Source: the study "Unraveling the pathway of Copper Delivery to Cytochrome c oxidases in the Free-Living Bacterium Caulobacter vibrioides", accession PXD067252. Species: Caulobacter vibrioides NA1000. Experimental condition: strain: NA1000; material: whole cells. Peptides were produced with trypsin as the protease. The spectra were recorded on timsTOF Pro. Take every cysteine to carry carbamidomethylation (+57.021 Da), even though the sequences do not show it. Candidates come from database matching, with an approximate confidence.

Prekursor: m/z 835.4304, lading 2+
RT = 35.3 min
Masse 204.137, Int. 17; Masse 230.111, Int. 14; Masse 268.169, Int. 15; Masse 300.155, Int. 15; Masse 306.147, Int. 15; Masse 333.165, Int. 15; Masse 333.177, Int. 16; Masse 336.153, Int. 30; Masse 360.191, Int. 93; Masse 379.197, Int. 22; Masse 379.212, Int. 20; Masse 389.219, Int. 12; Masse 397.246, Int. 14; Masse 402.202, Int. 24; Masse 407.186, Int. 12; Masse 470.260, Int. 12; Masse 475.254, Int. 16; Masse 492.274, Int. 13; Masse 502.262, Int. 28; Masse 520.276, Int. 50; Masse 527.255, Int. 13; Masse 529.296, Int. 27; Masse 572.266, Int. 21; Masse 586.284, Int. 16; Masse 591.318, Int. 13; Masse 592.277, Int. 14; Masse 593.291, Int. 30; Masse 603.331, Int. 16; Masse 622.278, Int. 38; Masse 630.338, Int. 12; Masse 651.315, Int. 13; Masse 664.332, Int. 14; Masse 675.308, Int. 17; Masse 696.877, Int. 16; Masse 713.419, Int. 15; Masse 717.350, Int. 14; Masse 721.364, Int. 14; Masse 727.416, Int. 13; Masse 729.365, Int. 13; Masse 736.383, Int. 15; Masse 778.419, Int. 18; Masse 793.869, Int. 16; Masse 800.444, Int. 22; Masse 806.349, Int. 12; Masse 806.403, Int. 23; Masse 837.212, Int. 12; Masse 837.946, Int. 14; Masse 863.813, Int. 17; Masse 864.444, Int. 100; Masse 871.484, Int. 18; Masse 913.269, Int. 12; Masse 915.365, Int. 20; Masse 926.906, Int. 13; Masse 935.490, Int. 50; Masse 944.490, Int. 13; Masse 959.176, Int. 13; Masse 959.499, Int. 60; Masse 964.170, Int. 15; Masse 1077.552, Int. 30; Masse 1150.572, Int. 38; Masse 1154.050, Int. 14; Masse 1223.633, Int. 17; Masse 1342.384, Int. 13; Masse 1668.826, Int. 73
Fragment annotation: y2 +GK 204.137 | y3 +E 333.177 | y5 +M(ox)L 593.291 | y6 +A 664.332 | y8 +SL 864.444 | y9 +A 935.490 | y11 +SQ 1150.572 | b5 520.276 | b8 +SQA 806.403 | b11 +SLA 1077.552 | y5-CH4SO 529.296 | y7-CH4SO 713.419 | y9-CH4SO 871.484 | b3-H2O 360.191 | b5-H2O 502.262 | b7-H2O 717.350 | int(AAS) 230.111 | int(LEG) 300.155 | int(YAA) 306.147 | int(TYA) 336.153
Shortlist: {"LTYAASQASLAM(ox)LEGK": "90%"}
Calculated mass: 1668.8393 Da; Intensity explained: 44%; Bonds covered: 7 of 15; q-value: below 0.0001